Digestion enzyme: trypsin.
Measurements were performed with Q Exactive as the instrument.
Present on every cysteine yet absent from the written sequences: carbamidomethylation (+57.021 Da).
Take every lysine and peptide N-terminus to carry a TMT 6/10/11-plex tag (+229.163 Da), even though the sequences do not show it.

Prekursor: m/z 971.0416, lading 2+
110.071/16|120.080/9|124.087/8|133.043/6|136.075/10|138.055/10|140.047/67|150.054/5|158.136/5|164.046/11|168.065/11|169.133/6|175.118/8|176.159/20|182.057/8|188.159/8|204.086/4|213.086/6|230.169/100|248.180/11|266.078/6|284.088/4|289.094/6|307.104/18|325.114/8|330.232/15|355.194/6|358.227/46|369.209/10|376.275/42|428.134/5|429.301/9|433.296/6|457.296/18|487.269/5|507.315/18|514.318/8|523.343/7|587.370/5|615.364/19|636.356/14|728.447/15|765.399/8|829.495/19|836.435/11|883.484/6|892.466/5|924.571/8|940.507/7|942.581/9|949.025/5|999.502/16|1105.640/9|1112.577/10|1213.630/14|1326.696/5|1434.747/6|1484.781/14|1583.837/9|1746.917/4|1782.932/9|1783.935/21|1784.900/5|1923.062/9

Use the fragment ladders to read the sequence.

Since the precursor at m/z 971.0416 has charge 2+, its neutral mass is 1940.069 Da.

We read the y series from the C-terminus, starting from water plus a proton (19.018):
y1 376.275: +357.257 = K(+229.16)
y2 507.315: +131.040 = M
y3 636.356: +129.041 = E
y4 765.399: +129.043 = E
y5 836.435: +71.036 = A
y6 999.502: +163.067 = Y
y7 1112.577: +113.075 = L/I
y8 1213.630: +101.053 = T
y ion 1484.781: +271.151 = a stretch of undetermined residues
y ion 1583.837: +99.056 = V
Final y -> MH+: 357.24 = Q with the terminal +229.16

Start at 1.007 (a proton) and follow the b series from the N-terminus:
b1 358.227: +357.220 = Q with the terminal +229.16
b2 457.296: +99.069 = V
b3 514.318: +57.022 = G
b4 615.364: +101.046 = T
b5 728.447: +113.083 = L/I
b6 829.495: +101.048 = T
b7 942.581: +113.086 = L/I
b8 1105.640: +163.059 = Y

Peptide matched to the spectrum: QVGTITIYAEEMK, computed mass 1940.069 Da. The mass differences alone cannot distinguish L from I.

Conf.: very strong
Matched peaks:
| m/z | ion |
|---|---|
| 136.075 | imm Y |
| 230.169 | tag ion |
| 330.232 | a(1) |
| 358.227 | b(1) |
| 376.275 | y(1) |
| 429.301 | a(2) |
| 457.296 | b(2) |
| 507.315 | y(2) |
| 514.318 | b(3) |
| 587.370 | a(4) |
| 615.364 | b(4) |
| 636.356 | y(3) |
| 728.447 | b(5) |
| 765.399 | y(4) |
| 829.495 | b(6) |
| 836.435 | y(5) |
| 924.571 | b(7)-H2O |
| 942.581 | b(7) |
| 999.502 | y(6) |
| 1105.640 | b(8) |
| 1112.577 | y(7) |
| 1213.630 | y(8) |
| 1484.781 | y(11) |
| 1583.837 | y(12) |